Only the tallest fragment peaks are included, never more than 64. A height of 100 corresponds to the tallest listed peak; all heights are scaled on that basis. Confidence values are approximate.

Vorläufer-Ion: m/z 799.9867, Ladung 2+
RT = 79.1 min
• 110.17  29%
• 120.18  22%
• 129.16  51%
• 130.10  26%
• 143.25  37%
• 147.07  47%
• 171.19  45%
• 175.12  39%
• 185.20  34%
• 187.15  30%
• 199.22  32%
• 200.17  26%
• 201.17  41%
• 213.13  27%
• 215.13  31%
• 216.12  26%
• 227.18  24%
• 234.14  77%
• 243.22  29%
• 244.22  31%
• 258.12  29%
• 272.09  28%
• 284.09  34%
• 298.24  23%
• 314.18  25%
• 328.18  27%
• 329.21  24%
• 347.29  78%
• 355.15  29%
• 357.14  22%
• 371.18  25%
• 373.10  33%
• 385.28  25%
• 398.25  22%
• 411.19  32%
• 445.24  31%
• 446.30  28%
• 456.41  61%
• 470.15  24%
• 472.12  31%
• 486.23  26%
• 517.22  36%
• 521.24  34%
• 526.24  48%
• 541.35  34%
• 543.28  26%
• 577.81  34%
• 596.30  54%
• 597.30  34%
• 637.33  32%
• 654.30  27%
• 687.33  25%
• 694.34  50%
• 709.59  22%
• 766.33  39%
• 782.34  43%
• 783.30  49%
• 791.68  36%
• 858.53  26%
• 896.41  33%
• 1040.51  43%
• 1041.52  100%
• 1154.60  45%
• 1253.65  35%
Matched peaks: 347.29 y3; 234.14 y2; 456.41 b8^2; 596.30 b5; 129.16 a1 or y1-H2O; 147.07 y1; 1040.51 b9; 446.30 y4; 371.18 y7-H2O^2; 120.18 imm(F)
Top candidate: RIVQVPFAELVLSK (confidence 0.99)
Monoisotopic mass: 1597.9556 Da | Precursor mass error: +2.1 ppm | Explained intensity: 21% | Bond coverage: 7 of 13 | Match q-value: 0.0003 | Observed mass: 1597.959 Da

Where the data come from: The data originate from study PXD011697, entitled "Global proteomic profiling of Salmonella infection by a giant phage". The material is from Salmonella phage SPN3US. Sample conditions: material: cells; medium: M9CA medium with glucose. The proteins were cleaved with trypsin. Spectra were acquired on Orbitrap Fusion Lumos. Fragment tolerance: 0.5 m/z.